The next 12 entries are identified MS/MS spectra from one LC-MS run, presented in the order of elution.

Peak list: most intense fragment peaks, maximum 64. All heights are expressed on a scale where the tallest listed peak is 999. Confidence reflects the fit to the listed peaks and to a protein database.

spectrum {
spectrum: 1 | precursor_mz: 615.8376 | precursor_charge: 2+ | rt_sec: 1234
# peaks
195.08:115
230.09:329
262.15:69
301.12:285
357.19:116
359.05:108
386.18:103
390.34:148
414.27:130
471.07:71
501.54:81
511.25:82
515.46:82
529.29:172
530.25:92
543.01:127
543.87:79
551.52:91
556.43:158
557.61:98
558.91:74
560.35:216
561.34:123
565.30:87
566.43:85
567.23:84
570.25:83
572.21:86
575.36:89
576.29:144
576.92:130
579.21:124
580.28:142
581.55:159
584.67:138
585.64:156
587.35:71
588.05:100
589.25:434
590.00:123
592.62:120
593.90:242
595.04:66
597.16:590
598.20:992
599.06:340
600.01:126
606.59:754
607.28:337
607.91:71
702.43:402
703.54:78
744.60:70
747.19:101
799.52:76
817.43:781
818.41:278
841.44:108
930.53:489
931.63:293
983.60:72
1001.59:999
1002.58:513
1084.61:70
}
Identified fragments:
- y2, 262.15
- y3, 390.34
- y5, 560.35
- y7, 702.43
- y8, 817.43
- y9, 930.53
- y10, 1001.59
- y10(2+), 501.54
- y11(2+), 565.30
- b2, 230.09
- b3, 301.12
- b4, 414.27
- b5, 529.29
- b9, 841.44
- b11, 1084.61
- y8-H2O, 799.52
- y10-H2O, 983.60
- b5-H2O, 511.25
- a4, 386.18
- precursor-H2O(2+), 606.59
- y7 iso1, 703.54
- y8 iso1, 818.41
- y9 iso1, 931.63
- y10 iso1, 1002.58
Putative peptide: TQAIDAAGIKDK
Conf.: 99%
Error: -0.7 ppm; Share of listed intensity explained: 50%

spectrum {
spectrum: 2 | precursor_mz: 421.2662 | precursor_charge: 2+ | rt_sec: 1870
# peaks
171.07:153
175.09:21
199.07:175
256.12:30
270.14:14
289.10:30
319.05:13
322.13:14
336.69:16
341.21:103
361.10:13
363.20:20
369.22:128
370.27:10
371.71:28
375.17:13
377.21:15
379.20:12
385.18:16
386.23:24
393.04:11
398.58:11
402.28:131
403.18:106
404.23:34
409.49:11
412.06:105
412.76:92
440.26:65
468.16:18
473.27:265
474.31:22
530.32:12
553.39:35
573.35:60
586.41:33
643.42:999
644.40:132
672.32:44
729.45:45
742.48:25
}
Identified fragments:
- y1, 175.09
- y2, 289.10
- y3, 402.28
- y4, 473.27
- y5, 586.41
- y6, 643.42
- y7, 742.48
- y7(2+), 371.71
- b2, 199.07
- b3, 256.12
- b4, 369.22
- b5, 440.26
- b6, 553.39
- a2, 171.07
- a4, 341.21
- precursor-H2O(2+), 412.06
- b4 iso1, 370.27
- y4 iso1, 474.31
- y6 iso1, 644.40
Putative peptide: VVGLALNR
Conf.: 99%
Error: -0.3 ppm; Share of listed intensity explained: 80%

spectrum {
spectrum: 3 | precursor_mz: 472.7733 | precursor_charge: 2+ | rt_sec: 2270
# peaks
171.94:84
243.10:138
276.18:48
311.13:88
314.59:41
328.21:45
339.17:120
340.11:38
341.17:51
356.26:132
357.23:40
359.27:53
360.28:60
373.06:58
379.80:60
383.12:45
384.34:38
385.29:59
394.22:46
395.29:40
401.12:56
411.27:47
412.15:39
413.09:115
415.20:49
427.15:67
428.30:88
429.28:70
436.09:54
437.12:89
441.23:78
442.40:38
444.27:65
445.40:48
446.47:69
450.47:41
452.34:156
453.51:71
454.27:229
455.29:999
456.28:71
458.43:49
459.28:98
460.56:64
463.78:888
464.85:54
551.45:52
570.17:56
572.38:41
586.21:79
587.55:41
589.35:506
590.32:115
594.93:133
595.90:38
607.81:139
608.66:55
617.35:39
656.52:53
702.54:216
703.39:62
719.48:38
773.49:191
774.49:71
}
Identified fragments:
- y2, 276.18
- y5, 589.35
- y6, 702.54
- y7, 773.49
- b2, 171.94
- b3, 243.10
- b4, 356.26
- y4-NH3, 459.28
- y5-NH3, 572.38
- b4-NH3, 339.17
- b5-NH3, 452.34
- a4, 328.21
- precursor-H2O(2+), 463.78
- b4 iso1, 357.23
- y5 iso1, 590.32
- y6 iso1, 703.39
- y7 iso1, 774.49
Putative peptide: GNALLSLEK
Conf.: 98%
Error: -1.9 ppm; Share of listed intensity explained: 43%

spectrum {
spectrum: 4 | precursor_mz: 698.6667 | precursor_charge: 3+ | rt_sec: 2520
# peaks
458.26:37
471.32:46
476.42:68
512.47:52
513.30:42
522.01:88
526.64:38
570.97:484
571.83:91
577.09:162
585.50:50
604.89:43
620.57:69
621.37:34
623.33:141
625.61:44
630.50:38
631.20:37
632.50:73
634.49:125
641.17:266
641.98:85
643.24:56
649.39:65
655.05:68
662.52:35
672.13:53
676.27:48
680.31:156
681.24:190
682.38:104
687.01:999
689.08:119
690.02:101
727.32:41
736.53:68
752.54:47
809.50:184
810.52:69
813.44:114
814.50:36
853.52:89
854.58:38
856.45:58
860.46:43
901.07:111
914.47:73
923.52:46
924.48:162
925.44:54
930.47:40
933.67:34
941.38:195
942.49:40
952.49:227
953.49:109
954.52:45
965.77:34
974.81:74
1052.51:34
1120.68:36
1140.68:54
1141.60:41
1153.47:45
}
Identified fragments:
- y4, 476.42
- y5, 623.33
- y6, 752.54
- y7, 809.50
- y8, 924.48
- y9, 1052.51
- y11(2+), 641.17
- b8, 813.44
- b9, 941.38
- b9(2+), 471.32
- b10(2+), 522.01
- b16(2+), 860.46
- y4-H2O, 458.26
- y12-H2O(2+), 689.08
- b9-H2O, 923.52
- b12-H2O(2+), 634.49
- b17-H2O(2+), 901.07
- b11-H2O(2+) or y10(2+), 577.09
- y7 iso1, 810.52
- b8 iso1, 814.50
- y8 iso1, 925.44
Putative peptide: IPSEGESIQTQDGEFTVEK
Conf.: 99%
Error: -0.9 ppm; Share of listed intensity explained: 34%

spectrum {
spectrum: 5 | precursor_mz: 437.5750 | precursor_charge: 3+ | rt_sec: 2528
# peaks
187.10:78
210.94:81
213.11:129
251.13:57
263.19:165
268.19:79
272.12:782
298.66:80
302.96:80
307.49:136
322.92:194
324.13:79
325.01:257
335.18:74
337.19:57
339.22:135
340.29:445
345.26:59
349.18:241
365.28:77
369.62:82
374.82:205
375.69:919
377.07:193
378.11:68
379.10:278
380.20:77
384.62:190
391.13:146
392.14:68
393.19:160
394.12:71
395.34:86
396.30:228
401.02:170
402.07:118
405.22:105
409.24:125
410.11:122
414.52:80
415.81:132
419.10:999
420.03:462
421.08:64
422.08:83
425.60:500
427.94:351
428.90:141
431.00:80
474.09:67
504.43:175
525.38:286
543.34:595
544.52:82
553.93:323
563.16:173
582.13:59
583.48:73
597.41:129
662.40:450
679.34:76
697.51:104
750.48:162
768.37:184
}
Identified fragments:
- y3, 345.26
- y5, 543.34
- y5(2+), 272.12
- y10(2+), 563.16
- b2, 187.10
- b7, 768.37
- b7(2+), 384.62
- y5-H2O, 525.38
- b3-H2O, 268.19
- b6-H2O, 679.34
- b6-H2O(2+), 340.29
- b7-H2O(2+), 375.69
- b6(2+) or y7-H2O(2+), 349.18
- y5 iso1, 544.52
Putative peptide: VSVFYTAPTAVR
Conf.: 90%
Error: +0.1 ppm; Share of listed intensity explained: 33%

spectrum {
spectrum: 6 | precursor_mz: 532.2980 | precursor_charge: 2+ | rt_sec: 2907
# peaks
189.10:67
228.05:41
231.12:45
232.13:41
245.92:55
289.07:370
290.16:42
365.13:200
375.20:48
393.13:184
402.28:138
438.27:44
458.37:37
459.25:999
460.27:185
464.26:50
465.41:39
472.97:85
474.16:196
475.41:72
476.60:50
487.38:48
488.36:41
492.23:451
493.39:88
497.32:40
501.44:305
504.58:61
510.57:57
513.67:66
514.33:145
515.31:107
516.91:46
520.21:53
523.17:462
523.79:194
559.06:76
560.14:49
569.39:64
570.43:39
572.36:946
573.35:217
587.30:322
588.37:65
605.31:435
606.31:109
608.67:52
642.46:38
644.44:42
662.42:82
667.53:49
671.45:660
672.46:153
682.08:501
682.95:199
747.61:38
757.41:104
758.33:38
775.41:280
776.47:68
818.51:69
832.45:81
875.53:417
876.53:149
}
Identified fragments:
- y2, 232.13
- y3, 289.07
- y4, 402.28
- y5, 459.25
- y6, 572.36
- y7, 671.45
- y8, 818.51
- y9, 875.53
- y9(2+), 438.27
- b2, 189.10
- b4, 393.13
- b5, 492.23
- b6, 605.31
- b7, 662.42
- b8, 775.41
- b9, 832.45
- y10-H2O(2+), 472.97
- b3-H2O, 228.05
- b4-H2O, 375.20
- b5-H2O, 474.16
- b6-H2O, 587.30
- b8-H2O, 757.41
- a4, 365.13
- a5, 464.26
- precursor-H2O(2+), 523.17
- y5 iso1, 460.27
- b5 iso1, 493.39
- y6 iso1, 573.35
- b6-H2O iso1, 588.37
- b6 iso1, 606.31
- y7 iso1, 672.46
- b8-H2O iso1, 758.33
- b8 iso1, 776.47
- y9 iso1, 876.53
Putative peptide: TSGFVLGLGGR
Conf.: 99%
Error: -0.7 ppm; Share of listed intensity explained: 75%

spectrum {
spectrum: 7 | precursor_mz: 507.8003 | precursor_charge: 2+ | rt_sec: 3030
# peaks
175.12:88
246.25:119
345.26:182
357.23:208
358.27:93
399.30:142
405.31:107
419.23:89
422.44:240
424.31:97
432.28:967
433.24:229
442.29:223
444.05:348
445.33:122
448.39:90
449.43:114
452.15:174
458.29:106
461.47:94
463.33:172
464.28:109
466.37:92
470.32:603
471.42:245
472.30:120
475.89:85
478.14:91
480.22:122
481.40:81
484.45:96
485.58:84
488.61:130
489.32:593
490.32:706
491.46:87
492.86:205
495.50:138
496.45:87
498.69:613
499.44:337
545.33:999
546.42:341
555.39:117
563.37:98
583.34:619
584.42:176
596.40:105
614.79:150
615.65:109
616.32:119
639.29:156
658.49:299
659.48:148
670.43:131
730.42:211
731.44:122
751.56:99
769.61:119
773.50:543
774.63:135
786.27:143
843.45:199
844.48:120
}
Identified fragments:
- y1, 175.12
- y2, 246.25
- y3, 345.26
- y4, 432.28
- y5, 545.33
- y6, 658.49
- y7, 773.50
- y8(2+), 444.05
- b4, 357.23
- b5, 470.32
- b6, 583.34
- b7, 670.43
- precursor-H2O(2+), 498.69
- y4 iso1, 433.24
- b5 iso1, 471.42
- y5 iso1, 546.42
- b6 iso1, 584.42
- y6 iso1, 659.48
- y7 iso1, 774.63
Putative peptide: AGLDLISVAR
Conf.: 99%
Error: -0.9 ppm; Share of listed intensity explained: 50%

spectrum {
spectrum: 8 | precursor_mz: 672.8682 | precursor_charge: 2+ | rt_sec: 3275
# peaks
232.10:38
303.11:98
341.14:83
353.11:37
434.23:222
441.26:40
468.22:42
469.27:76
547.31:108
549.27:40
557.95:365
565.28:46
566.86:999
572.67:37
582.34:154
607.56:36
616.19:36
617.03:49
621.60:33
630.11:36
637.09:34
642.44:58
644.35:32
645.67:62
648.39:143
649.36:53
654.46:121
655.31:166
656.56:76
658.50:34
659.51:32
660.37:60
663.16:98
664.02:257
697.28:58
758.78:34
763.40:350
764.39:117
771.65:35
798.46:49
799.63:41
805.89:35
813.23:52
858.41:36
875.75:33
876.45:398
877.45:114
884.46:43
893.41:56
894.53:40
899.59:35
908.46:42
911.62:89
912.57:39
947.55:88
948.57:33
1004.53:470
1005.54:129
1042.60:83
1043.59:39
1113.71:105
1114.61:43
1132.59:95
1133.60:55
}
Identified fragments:
- y2, 232.10
- y3, 303.11
- y4, 434.23
- y5, 547.31
- y6, 648.39
- y7, 763.40
- y8, 876.45
- y9, 947.55
- y10, 1004.53
- y11, 1132.59
- y11(2+), 566.86
- b3, 341.14
- b5, 469.27
- b6, 582.34
- b7, 697.28
- b8, 798.46
- b9, 911.62
- b10, 1042.60
- b11, 1113.71
- y8-H2O, 858.41
- y11-H2O(2+), 557.95
- b6-NH3, 565.28
- a5, 441.26
- precursor-H2O(2+), 664.02
- y6 iso1, 649.36
- y7 iso1, 764.39
- y8 iso1, 877.45
- b9 iso1, 912.57
- y9 iso1, 948.57
- y10 iso1, 1005.54
- b10 iso1, 1043.59
- y11 iso1, 1133.60
Putative peptide: LVQGALDTLMAGR
Conf.: 99%
Error: -0.9 ppm; Share of listed intensity explained: 76%

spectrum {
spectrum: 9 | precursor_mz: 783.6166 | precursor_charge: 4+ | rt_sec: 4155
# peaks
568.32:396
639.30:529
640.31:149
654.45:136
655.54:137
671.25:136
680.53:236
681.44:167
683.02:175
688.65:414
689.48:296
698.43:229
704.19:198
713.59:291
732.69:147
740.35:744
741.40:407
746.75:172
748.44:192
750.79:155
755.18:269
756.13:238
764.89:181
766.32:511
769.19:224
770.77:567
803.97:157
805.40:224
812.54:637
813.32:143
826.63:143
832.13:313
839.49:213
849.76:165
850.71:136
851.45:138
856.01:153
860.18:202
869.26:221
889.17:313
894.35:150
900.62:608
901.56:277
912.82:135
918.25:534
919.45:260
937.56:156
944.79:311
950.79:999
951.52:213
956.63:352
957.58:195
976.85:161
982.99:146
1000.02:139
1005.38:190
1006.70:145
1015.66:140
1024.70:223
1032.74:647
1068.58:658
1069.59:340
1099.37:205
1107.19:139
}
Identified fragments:
- y4, 568.32
- y5, 639.30
- y6, 740.35
- y7, 839.49
- y10, 1068.58
- y14(2+), 755.18
- b7, 805.40
- b9, 1005.38
- b14(2+), 812.54
- b17(2+), 982.99
- b18(2+), 1032.74
- y5 iso1, 640.31
- y6 iso1, 741.40
- y10 iso1, 1069.59
Putative peptide: TYPESQVLSEM(+15.99)DNLLNNVGGDVTATYER
Conf.: 90%
Error: -0.9 ppm; Share of listed intensity explained: 31%

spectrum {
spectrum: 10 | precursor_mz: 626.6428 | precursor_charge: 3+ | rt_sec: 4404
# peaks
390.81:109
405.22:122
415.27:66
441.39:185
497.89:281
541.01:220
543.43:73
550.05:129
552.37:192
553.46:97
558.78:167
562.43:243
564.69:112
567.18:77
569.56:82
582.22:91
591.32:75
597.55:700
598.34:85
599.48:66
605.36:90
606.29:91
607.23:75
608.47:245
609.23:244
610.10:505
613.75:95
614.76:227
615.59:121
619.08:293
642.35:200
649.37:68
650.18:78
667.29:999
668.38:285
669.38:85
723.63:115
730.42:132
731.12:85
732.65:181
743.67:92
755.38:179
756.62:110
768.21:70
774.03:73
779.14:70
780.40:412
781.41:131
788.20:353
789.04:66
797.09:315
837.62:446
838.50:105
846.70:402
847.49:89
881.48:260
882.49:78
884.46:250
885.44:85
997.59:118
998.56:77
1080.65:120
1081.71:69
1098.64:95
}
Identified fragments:
- y3, 405.22
- y4, 552.37
- y5, 667.29
- y6, 780.40
- y6(2+), 390.81
- y7, 881.48
- y7(2+), 441.39
- y8(2+), 497.89
- y9(2+), 562.43
- y10(2+), 619.08
- y12(2+), 732.65
- y13(2+), 797.09
- y14(2+), 846.70
- b4, 415.27
- b5, 543.43
- b6, 642.35
- b7, 755.38
- b8, 884.46
- b9, 997.59
- b10, 1098.64
- b10(2+), 550.05
- b11(2+), 606.29
- b14(2+), 788.20
- y5-H2O, 649.37
- y14-H2O(2+), 837.62
- b10-H2O(2+), 541.01
- b11-H2O(2+), 597.55
- b14-H2O(2+), 779.14
- y6 iso1, 781.41
- y7 iso1, 882.49
- b8 iso1, 885.44
- b9 iso1, 998.56
Putative peptide: GEVEQVLELTLDM(+15.99)TER
Conf.: 99%
Error: -1.2 ppm; Share of listed intensity explained: 65%

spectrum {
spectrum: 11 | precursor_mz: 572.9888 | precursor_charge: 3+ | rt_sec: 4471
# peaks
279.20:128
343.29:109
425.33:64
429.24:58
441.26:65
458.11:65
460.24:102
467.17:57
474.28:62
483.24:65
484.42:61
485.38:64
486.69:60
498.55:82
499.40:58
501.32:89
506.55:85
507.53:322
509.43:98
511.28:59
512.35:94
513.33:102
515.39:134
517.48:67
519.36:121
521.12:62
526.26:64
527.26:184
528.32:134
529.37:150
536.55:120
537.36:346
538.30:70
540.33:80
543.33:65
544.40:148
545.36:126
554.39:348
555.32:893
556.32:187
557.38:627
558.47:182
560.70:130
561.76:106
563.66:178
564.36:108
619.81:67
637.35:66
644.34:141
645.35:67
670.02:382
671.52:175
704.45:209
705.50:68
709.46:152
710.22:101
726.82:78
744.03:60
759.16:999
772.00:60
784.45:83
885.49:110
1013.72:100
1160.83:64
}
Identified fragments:
- y4, 460.24
- y5, 557.38
- y5(2+), 279.20
- y6, 704.45
- y12(2+), 709.46
- y13(2+), 759.16
- y13(3+), 506.55
- y14(3+), 544.40
- b4, 429.24
- b6, 671.52
- b7, 784.45
- b8, 885.49
- b9, 1013.72
- b9(2+), 507.53
- b10, 1160.83
- b14(2+), 772.00
- y3-H2O, 343.29
- b9-H2O(2+), 498.55
- b12-H2O(2+), 670.02
- b5-H2O or y5-NH3, 540.33
- y6 iso1, 705.50
Putative peptide: SLVEELLTKFPVGER
Conf.: 99%
Error: -0.7 ppm; Share of listed intensity explained: 43%

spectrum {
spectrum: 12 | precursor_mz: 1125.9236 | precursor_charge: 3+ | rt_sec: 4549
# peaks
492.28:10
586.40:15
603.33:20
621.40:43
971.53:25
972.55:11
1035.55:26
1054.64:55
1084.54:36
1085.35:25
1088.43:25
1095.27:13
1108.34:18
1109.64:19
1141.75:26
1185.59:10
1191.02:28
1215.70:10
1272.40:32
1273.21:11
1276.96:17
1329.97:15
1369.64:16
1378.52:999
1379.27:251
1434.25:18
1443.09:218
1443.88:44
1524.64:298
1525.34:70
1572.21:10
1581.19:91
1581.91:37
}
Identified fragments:
- y10, 971.53
- y20(2+), 1035.55
- y21(2+), 1084.54
- y23(2+), 1191.02
- y24(2+), 1272.40
- y26(2+), 1378.52
- y27(2+), 1443.09
- y28(2+), 1524.64
- y29(2+), 1581.19
- b4, 492.28
- b5, 621.40
- y10 iso1, 972.55
Putative peptide: SQIYEPDYVIVQDVTLLDVVDVASGLKPDGK
Conf.: 90%
Error: -0.2 ppm; Share of listed intensity explained: 71%

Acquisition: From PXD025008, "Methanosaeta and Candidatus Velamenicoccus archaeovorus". Sample conditions: run type: fraction series; organism: Methanosaeta and Candidatus Velamenicoccus archaeovorus (enrichment culture); material: cells; medium: methanogenic medium with limonene as carbon source; fraction: gel slice 01. Peptides were produced with trypsin as the protease. Note that the data were acquired on LTQ Orbitrap Velos with CID fragmentation. Fragment masses are of low resolution, good to about 0.5 m/z.